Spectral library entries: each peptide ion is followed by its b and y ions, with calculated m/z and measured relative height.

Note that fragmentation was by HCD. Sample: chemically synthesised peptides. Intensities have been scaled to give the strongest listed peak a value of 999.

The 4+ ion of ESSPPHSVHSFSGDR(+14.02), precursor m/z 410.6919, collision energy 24
* 189.1346;30 y1
* 341.6614;10 y6 2+
* 361.1830;40 y3
* 381.5161;60 y10 3+
* 410.1908;40 y7 2+
* 411.1931;10 b8 2+
* 413.8670;260 y11 3+
* 446.2180;999 y12 3+
* 448.2150;160 y4
* 475.2286;210 y13 3+
* 479.7225;10 b9 2+
* 503.2411;50 y9 2+
* 504.2393;40 y14 3+
* 571.7705;90 y10 2+
* 595.2834;60 y5
* 620.2969;310 y11 2+
* 668.8233;60 y12 2+
* 682.3155;70 y6
* 819.3744;10 y7
* 1005.4749;20 y9

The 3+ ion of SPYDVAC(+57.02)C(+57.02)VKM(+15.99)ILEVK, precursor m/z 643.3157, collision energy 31
* 147.1128;240 y1
* 185.0921;380 b2
* 246.1812;410 y2
* 348.1554;80 b3
* 375.2238;60 y3
* 463.1823;170 b4
* 488.3079;60 y4
* 562.2507;70 b5
* 568.3143;50 y9 2+
* 601.3920;30 y5
* 633.2878;40 b6
* 648.3297;190 y10 2+
* 664.2776;60 b11 2+
* 683.8482;450 y11 2+
* 720.8196;20 b12 2+
* 733.3824;450 y12 2+
* 748.4274;80 y6
* 777.3617;10 b13 2+
* 790.8959;839 y13 2+
* 841.8830;20 b14 2+
* 872.4276;999 y14 2+
* 876.5223;50 y7
* 920.9539;60 y15 2+
* 1135.6213;50 y9
* 1295.6520;40 y10
* 1366.6891;20 y11

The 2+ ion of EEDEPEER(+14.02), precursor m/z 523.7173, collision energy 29
* 189.1346;50 y1
* 259.0925;40 b2
* 272.6399;230 y4 2+
* 318.1772;70 y2
* 374.1194;20 b3
* 447.2198;60 y3
* 544.2725;999 y4
* 673.3151;100 y5
* 788.3421;300 y6

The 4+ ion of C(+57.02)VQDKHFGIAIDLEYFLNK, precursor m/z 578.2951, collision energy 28
* 147.1128;40 y1
* 260.1064;80 b2
* 261.1557;180 y2
* 342.6894;80 y5 2+
* 374.2398;160 y3
* 388.1649;40 b3
* 462.2274;40 b12 3+
* 463.7527;20 y7 2+
* 486.7214;30 b8 2+
* 503.1919;30 b4
* 521.3082;250 y4
* 543.2635;120 b9 2+
* 578.7820;350 b10 2+
* 635.3240;130 b11 2+
* 684.3715;490 y5
* 692.8375;999 b12 2+
* 717.3809;20 y18 3+
* 749.3796;200 b13 2+
* 813.4141;180 y6
* 813.9009;190 b14 2+
* 895.4326;30 b15 2+
* 915.4141;20 b7
* 926.4982;30 y7
* 1041.5251;20 y8
* 1085.5197;10 b9

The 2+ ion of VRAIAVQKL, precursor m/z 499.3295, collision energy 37
* 132.1019;40 y1
* 256.1768;90 b2
* 260.1969;270 y2
* 327.2139;50 b3
* 388.2554;10 y3
* 440.2980;120 b4
* 511.3351;999 b5
* 610.4035;979 b6
* 738.4621;669 b7
* 866.5571;50 b8

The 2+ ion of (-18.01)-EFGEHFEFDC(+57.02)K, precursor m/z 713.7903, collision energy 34
* 147.1128;270 y1
* 259.1077;80 b2
* 307.1435;999 y2
* 422.1704;130 y3
* 491.7080;100 y7 2+
* 569.2388;120 y4
* 582.2307;679 b5
* 584.7401;40 y9 2+
* 658.2742;20 y10 2+
* 698.2814;120 y5
* 729.2991;230 b6
* 845.3498;160 y6
* 858.3417;390 b7
* 982.4088;80 y7
* 1005.4101;110 b8
* 1120.4370;300 b9
* 1280.4677;30 b10

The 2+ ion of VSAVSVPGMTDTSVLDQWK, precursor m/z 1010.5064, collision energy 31
* 147.1128;25 y1
* 187.1077;123 b2
* 258.1448;333 b3
* 333.1921;74 y2
* 357.2133;185 b4
* 444.2453;333 b5
* 461.2507;86 y3
* 543.3137;99 b6
* 576.2776;136 y4
* 689.3617;197 y5
* 739.3532;284 y13 2+
* 788.4301;74 y6
* 788.8875;62 y14 2+
* 875.4622;111 y7
* 976.5098;160 y8
* 1091.5367;74 y9
* 1192.5845;123 y10
* 1323.6249;37 y11
* 1380.6464;62 y12
* 1477.6991;999 y13
* 1576.7676;25 y14
* 1663.7996;25 y15